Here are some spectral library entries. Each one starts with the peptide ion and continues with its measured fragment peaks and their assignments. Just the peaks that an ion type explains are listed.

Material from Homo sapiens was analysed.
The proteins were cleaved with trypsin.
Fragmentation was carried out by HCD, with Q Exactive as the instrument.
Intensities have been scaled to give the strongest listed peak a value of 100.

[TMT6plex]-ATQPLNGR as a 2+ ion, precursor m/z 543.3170
158.09 ... 16% [y(1)-NH3], 175.12 ... 26% [y(1)], 183.15 ... 12% [internal-PL-CO], 211.14 ... 5% [internal-PL],
215.11 ... 7% [y(2)-NH3], 230.11 ... 4% [internal-TQ], 230.17 ... 55% [cleaved tag], 232.14 ... 11% [y(2)],
273.21 ... 15% [a(1)], 301.21 ... 23% [b(1)], 325.19 ... 9% [internal-PLN], 329.16 ... 14% [y(3)-NH3],
346.18 ... 5% [y(3)], 374.26 ... 4% [a(2)], 382.21 ... 4% [internal-PLNG], 384.24 ... 5% [b(2)-H2O],
402.26 ... 24% [b(2)], 442.24 ... 2% [y(4)-NH3], 502.32 ... 16% [a(3)], 512.30 ... 10% [b(3)-H2O],
530.31 ... 100% [b(3)], 534.31 ... 12% [precursor-H2O++], 539.29 ... 21% [y(5)-NH3], 556.32 ... 34% [y(5)],
627.36 ... 4% [b(4)], 667.35 ... 5% [y(6)-NH3], 684.38 ... 6% [y(6)], 712.45 ... 7% [a(5)],
740.45 ... 11% [b(5)], 785.43 ... 21% [y(7)], 854.49 ... 8% [b(6)]
Estimated confidence: confident, 99%

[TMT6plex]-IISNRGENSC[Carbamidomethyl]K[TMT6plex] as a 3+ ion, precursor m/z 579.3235
133.04 ... 3% [immonium C(cam)], 230.17 ... 100% [cleaved tag], 315.26 ... 13% [a(1)], 343.25 ... 20% [b(1)],
376.28 ... 30% [y(1)], 407.26 ... 3% [b(5)++], 456.34 ... 20% [b(2)], 500.29 ... 4% [b(7)++],
531.76 ... 3% [y(7)-NH3++], 536.31 ... 16% [y(2)], 543.37 ... 8% [b(3)], 557.31 ... 3% [b(8)++],
623.34 ... 13% [y(3)], 657.41 ... 8% [b(4)], 697.35 ... 15% [y(10)++], 720.35 ... 3% [y(4)-NH3],
737.38 ... 14% [y(4)], 796.49 ... 8% [b(5)-NH3], 853.51 ... 7% [b(6)-NH3], 923.44 ... 15% [y(6)]
Estimated confidence: confident, 99%

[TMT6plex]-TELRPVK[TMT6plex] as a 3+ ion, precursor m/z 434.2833
169.13 ... 17% [internal-PV-CO], 197.13 ... 5% [internal-PV], 230.17 ... 82% [cleaved tag], 270.19 ... 11% [internal-LR],
286.70 ... 15% [y(3)++], 303.22 ... 10% [a(1)], 331.22 ... 24% [b(1)], 356.24 ... 6% [y(4)-NH3++],
365.23 ... 30% [b(4)++], 376.28 ... 82% [y(1)], 405.24 ... 3% [b(5)-NH3++], 421.29 ... 69% [y(5)++],
432.27 ... 31% [a(2)], 442.25 ... 3% [b(2)-H2O], 460.26 ... 98% [b(2)], 475.34 ... 31% [y(2)],
485.82 ... 5% [y(6)++], 545.35 ... 4% [a(3)], 572.40 ... 100% [y(3)], 711.47 ... 4% [y(4)-NH3],
712.42 ... 23% [b(4)-NH3]
Estimated confidence: confident, 99%

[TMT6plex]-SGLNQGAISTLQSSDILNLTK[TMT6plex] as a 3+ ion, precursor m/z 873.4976
187.14 ... 4% [internal-TL-CO], 201.12 ... 4% [internal-IS], 215.14 ... 4% [internal-TL], 216.10 ... 4% [internal-QS],
228.13 ... 5% [internal-LN], 230.17 ... 27% [cleaved tag], 242.15 ... 10% [internal-LQ], 290.10 ... 6% [internal-SSD],
374.22 ... 7% [b(2)], 376.28 ... 44% [y(1)], 418.16 ... 6% [internal-QSSD], 429.24 ... 31% [internal-SDIL],
459.31 ... 7% [a(3)], 477.32 ... 72% [y(2)], 487.31 ... 17% [b(3)], 590.41 ... 28% [y(3)],
601.35 ... 16% [b(4)], 687.42 ... 7% [y(4)-NH3], 704.45 ... 43% [y(4)], 729.41 ... 18% [b(5)],
786.43 ... 27% [b(6)], 800.51 ... 4% [y(5)-NH3], 817.54 ... 32% [y(5)], 829.47 ... 14% [a(7)],
840.44 ... 4% [b(7)-NH3], 857.47 ... 100% [b(7)], 930.62 ... 10% [y(6)], 942.56 ... 6% [a(8)],
970.55 ... 46% [b(8)], 1039.57 ... 6% [b(9)-H2O], 1045.65 ... 6% [y(7)], 1057.59 ... 17% [b(9)],
1132.68 ... 9% [y(8)], 1140.62 ... 21% [b(10)-H2O], 1158.63 ... 15% [b(10)], 1219.71 ... 13% [y(9)],
1253.70 ... 5% [b(11)-H2O], 1271.72 ... 11% [b(11)], 1330.75 ... 4% [y(10)-NH3], 1347.77 ... 4% [y(10)],
1399.78 ... 5% [b(12)], 1688.86 ... 4% [b(15)]
Estimated confidence: confident, 99%

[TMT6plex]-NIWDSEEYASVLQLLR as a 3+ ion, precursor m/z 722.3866
136.08 ... 100% [immonium Y], 158.09 ... 6% [y(1)-NH3], 159.09 ... 14% [immonium W], 159.11 ... 6% [internal-SV-CO],
175.12 ... 41% [y(1)], 187.11 ... 4% [internal-SV], 189.09 ... 4% [internal-SE-CO], 199.07 ... 11% [internal-SE-H2O],
217.08 ... 10% [internal-SE], 230.17 ... 12% [cleaved tag], 241.08 ... 10% [internal-EE-H2O], 242.15 ... 26% [internal-LQ],
259.09 ... 12% [internal-EE], 271.18 ... 9% [y(2)-NH3], 288.20 ... 15% [y(2)], 341.22 ... 6% [internal-VLQ],
344.21 ... 45% [b(1)], 346.12 ... 2% [internal-SEE], 355.23 ... 10% [internal-LQL], 384.26 ... 3% [y(3)-NH3],
401.29 ... 12% [y(3)], 429.30 ... 26% [a(2)], 457.30 ... 72% [b(2)], 511.34 ... 3% [y(4)-H2O],
512.32 ... 2% [y(4)-NH3], 529.35 ... 29% [y(4)], 642.43 ... 73% [y(5)], 643.38 ... 27% [b(3)],
741.50 ... 20% [y(6)], 758.40 ... 91% [b(4)], 827.42 ... 18% [b(5)-H2O], 828.53 ... 88% [y(7)],
845.44 ... 34% [b(5)], 881.56 ... 6% [y(8)-H2O], 899.57 ... 51% [y(8)], 946.48 ... 14% [a(6)],
956.47 ... 3% [b(6)-H2O], 974.48 ... 52% [b(6)], 1044.62 ... 3% [y(9)-H2O], 1062.63 ... 22% [y(9)],
1075.53 ... 17% [a(7)], 1085.51 ... 6% [b(7)-H2O], 1103.52 ... 86% [b(7)], 1173.66 ... 3% [y(10)-H2O],
1191.67 ... 7% [y(10)], 1266.59 ... 6% [b(8)], 1406.64 ... 13% [b(10)-H2O]
Estimated confidence: confident, 99%

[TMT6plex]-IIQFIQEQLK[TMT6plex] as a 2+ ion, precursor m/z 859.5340
120.08 ... 5% [immonium F], 230.17 ... 100% [cleaved tag], 258.11 ... 4% [internal-QE], 276.13 ... 5% [internal-QF],
315.26 ... 35% [a(1)], 343.25 ... 47% [b(1)], 376.28 ... 52% [y(1)], 389.22 ... 6% [internal-IQF],
489.36 ... 5% [y(2)], 617.42 ... 47% [y(3)], 703.47 ... 5% [a(4)], 731.47 ... 42% [b(4)],
746.46 ... 20% [y(4)], 844.55 ... 30% [b(5)], 850.53 ... 5% [precursor-H2O++], 857.49 ... 6% [y(5)-NH3],
874.52 ... 19% [y(5)], 972.61 ... 18% [b(6)], 987.60 ... 15% [y(6)], 1101.66 ... 6% [b(7)],
1229.71 ... 5% [b(8)], 1375.81 ... 17% [y(9)]
Estimated confidence: confident, 99%